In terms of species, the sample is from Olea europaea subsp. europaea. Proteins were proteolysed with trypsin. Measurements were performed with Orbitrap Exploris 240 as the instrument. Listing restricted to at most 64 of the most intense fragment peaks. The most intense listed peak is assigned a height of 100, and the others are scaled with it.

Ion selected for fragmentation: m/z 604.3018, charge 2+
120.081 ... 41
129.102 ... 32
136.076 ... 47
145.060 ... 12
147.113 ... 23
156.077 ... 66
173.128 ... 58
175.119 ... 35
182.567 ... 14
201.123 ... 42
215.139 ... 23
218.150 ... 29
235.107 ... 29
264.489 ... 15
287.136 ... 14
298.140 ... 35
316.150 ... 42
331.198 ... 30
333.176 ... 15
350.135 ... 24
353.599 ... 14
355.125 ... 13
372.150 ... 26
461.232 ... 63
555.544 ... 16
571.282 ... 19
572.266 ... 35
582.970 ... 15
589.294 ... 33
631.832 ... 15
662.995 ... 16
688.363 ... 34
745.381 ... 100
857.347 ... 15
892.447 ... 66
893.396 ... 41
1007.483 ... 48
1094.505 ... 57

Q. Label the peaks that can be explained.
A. [(147.113, "y1 +K"), (218.150, "y2 +A"), (333.176, "y3 +D"), (461.232, "y5 +GA"), (589.294, "y6 +Q"), (688.363, "y7 +V"), (745.381, "y8 +G"), (892.447, "y9 +F"), (1007.483, "y10 +D"), (1094.505, "y11 +S"), (201.123, "b2 +LS"), (316.150, "b3 +D"), (129.102, "y1-H2O"), (571.282, "y6-H2O"), (572.266, "y6-NH3"), (298.140, "b3-H2O"), (173.128, "a2"), (350.135, "int SDF"), (372.150, "int QGAD"), (120.081, "imm(F)")]

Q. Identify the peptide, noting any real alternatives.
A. LSDFGVQGADAK [99%]